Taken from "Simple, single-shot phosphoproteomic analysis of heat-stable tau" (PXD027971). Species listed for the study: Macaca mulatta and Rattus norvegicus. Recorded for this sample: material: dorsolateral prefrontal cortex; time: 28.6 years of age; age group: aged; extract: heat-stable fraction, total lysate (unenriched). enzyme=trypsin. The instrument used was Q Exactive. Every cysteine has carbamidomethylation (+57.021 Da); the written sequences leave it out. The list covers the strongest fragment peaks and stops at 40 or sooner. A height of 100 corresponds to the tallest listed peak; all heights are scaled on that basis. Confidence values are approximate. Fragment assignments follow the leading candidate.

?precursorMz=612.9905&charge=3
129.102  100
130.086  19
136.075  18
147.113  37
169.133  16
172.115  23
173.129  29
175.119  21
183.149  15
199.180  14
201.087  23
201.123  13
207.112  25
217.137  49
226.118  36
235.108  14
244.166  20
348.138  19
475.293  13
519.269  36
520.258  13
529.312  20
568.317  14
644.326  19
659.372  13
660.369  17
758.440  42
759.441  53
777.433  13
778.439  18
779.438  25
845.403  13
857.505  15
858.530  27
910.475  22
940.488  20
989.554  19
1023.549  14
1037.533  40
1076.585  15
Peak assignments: y1 = 147.113, y5 = 568.317, y9 = 940.488, y10 = 1037.533, y10(2+) = 519.269, y1-H2O = 129.102, y1-NH3 = 130.086, y2-NH3 = 201.123, a2 = 183.149
Peptide: LPQFGVSAPGSDLHVNAK (0.60)